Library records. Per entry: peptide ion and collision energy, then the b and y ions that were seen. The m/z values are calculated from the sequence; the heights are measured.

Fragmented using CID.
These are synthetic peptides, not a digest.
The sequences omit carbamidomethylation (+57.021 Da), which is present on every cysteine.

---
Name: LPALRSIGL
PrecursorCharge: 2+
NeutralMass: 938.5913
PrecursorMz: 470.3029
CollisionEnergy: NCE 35
ms2:
  189.123: 30  # y2
  211.144: 50  # b2
  282.181: 20  # b3
  319.703: 20  # b6^2+
  365.235: 30  # y7^2+
  376.245: 40  # b7^2+
  389.239: 10  # y4
  395.265: 80  # b4
  404.756: 310  # b8^2+
  413.761: 999  # y8^2+
  545.341: 50  # y5
  551.366: 20  # b5
  638.398: 30  # b6
  658.425: 50  # y6
  729.462: 200  # y7
  751.482: 60  # b7
  808.504: 250  # b8
  826.515: 120  # y8

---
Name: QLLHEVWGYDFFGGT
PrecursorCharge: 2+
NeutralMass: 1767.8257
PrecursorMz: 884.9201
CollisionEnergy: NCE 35
ms2:
  355.234: 20  # b3
  381.177: 180  # y4
  482.256: 10  # b8^2+
  492.293: 20  # b4
  528.245: 140  # y5
  563.788: 30  # b9^2+
  621.336: 250  # b5
  643.272: 260  # y6
  694.835: 310  # b11^2+
  720.404: 699  # b6
  764.349: 10  # y13^2+
  768.370: 270  # b12^2+
  796.880: 380  # b13^2+
  806.336: 120  # y7
  820.891: 40  # y14^2+
  825.391: 599  # b14^2+
  863.357: 519  # y8
  906.483: 719  # b7
  963.505: 190  # b8
  1049.436: 869  # y9
  1126.568: 999  # b9
  1148.505: 60  # y10
  1241.595: 330  # b10
  1277.547: 30  # y11
  1388.663: 460  # b11
  1414.606: 40  # y12
  1527.690: 20  # y13
  1535.732: 170  # b12
  1592.753: 30  # b13

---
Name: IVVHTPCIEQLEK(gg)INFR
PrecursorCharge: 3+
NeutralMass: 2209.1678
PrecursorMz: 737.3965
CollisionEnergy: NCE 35
ms2:
  213.160: 32  # b2
  225.147: 11  # b4^2+
  275.161: 21  # y4^2+
  275.671: 21  # b5^2+
  312.228: 63  # b3
  322.187: 158  # y2
  324.197: 21  # b6^2+
  396.230: 168  # y5^2+
  404.213: 42  # b7^2+
  436.230: 631  # y3
  449.287: 84  # b4
  460.751: 95  # y6^2+
  460.755: 95  # b8^2+
  517.293: 273  # y7^2+
  525.276: 158  # b9^2+
  549.314: 683  # y4
  550.335: 463  # b5
  581.322: 126  # y8^2+
  589.305: 358  # b10^2+
  645.847: 420  # b11^2+
  647.388: 231  # b6
  702.386: 242  # y10^2+
  710.369: 231  # b12^2+
  782.401: 105  # y11^2+
  791.452: 526  # y5
  807.418: 168  # b7
  831.438: 915  # b13^2+
  881.451: 631  # y13^2+
  887.980: 158  # b14^2+
  920.495: 999  # y6
  945.001: 147  # b15^2+
  949.981: 358  # y14^2+
  999.515: 515  # y15^2+
  1018.535: 242  # b16^2+
  1033.579: 368  # y7
  1049.049: 63  # y16^2+
  1049.545: 294  # b9
  1161.637: 105  # y8
  1177.603: 210  # b10
  1290.680: 158  # y9
  1419.730: 126  # b12
  1660.848: 21  # y12

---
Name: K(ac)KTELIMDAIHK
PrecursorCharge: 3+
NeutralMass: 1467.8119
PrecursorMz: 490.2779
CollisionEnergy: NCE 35
ms2:
  234.650: 30  # y4^2+
  284.172: 50  # y2
  292.164: 20  # y5^2+
  299.208: 60  # b2
  321.695: 110  # b5^2+
  357.684: 280  # y6^2+
  378.237: 120  # b6^2+
  397.256: 80  # y3
  400.255: 10  # b3
  414.226: 140  # y7^2+
  443.757: 70  # b7^2+
  468.293: 140  # y4
  470.768: 50  # y8^2+
  501.270: 30  # b8^2+
  529.298: 50  # b4
  536.789: 40  # b9^2+
  583.320: 480  # y5
  585.813: 40  # y10^2+
  642.382: 999  # b5
  649.860: 20  # y11^2+
  661.860: 200  # b11^2+
  714.360: 769  # y6
  755.466: 390  # b6
  827.444: 60  # y7
  886.507: 20  # b7
  1001.534: 10  # b8
  1072.571: 10  # b9
  1185.655: 10  # b10